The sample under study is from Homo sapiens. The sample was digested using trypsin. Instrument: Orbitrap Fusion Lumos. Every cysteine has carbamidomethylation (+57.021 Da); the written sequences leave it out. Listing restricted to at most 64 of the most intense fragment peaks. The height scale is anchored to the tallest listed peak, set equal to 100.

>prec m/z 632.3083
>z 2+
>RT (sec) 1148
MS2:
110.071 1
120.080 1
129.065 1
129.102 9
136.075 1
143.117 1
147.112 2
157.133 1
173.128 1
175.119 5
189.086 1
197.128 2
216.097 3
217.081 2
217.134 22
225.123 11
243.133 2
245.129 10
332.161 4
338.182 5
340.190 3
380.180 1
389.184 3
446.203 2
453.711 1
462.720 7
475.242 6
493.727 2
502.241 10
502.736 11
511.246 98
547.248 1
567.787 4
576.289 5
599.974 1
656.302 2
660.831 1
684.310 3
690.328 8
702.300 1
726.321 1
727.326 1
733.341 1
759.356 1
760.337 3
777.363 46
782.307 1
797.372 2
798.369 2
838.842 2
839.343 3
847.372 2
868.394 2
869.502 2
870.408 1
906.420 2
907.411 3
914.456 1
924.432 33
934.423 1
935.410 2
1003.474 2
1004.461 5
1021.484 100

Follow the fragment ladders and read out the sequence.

The neutral mass is 1262.602 Da for the 2+ precursor at m/z 632.3083.

y ions, from the C-terminus, starting at water plus a proton (19.018):
y1 175.119: +156.101 = R
y2 338.182: +163.063 = Y
y3 475.242: +137.060 = H
y4 576.289: +101.047 = T
y5 690.328: +114.039 = N
y6 777.363: +87.035 = S
y7 924.432: +147.069 = F
y8 1021.484: +97.052 = P
Between the last y ion and the whole peptide (MH+): 242.13 = possibly E + L/I, or K + N (order not shown)

b ions in order from the N-terminus, measured from a proton (1.007):
b2 243.133: +242.126 = possibly E + L/I, or K + N (order not shown)
b3 340.190: +97.057 = P

These singly charged ions give only part of the sequence: <gap 242.126>PFSNTHYR.

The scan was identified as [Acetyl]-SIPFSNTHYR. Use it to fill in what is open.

Gap 242.126 -> [Acetyl]-SI (242.127)
The peptide's calculated mass is 1262.604 Da.

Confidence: 99%
What each peak is:
ion	m/z
H immonium	110.071
F immonium	120.080
Y immonium	136.075
y1+	175.119
NT internal	216.097
PF-CO internal	217.134
b2-H2O+	225.123
b2+	243.133
PF internal	245.129
PFS internal	332.161
y2+	338.182
b3+	340.190
y6-H2O++	380.180
y6++	389.184
PFSN internal	446.203
y7-H2O++	453.711
y7++	462.720
y3+	475.242
y8-H2O++	502.241
y8-NH3++	502.736
y8++	511.246
PFSNT internal	547.248
y9++	567.787
y4+	576.289
PFSNTH internal	684.310
y5+	690.328
y6-H2O+	759.356
y6-NH3+	760.337
y6+	777.363
y7-H2O+	906.420
y7-NH3+	907.411
y7+	924.432
y8-H2O+	1003.474
y8-NH3+	1004.461
y8+	1021.484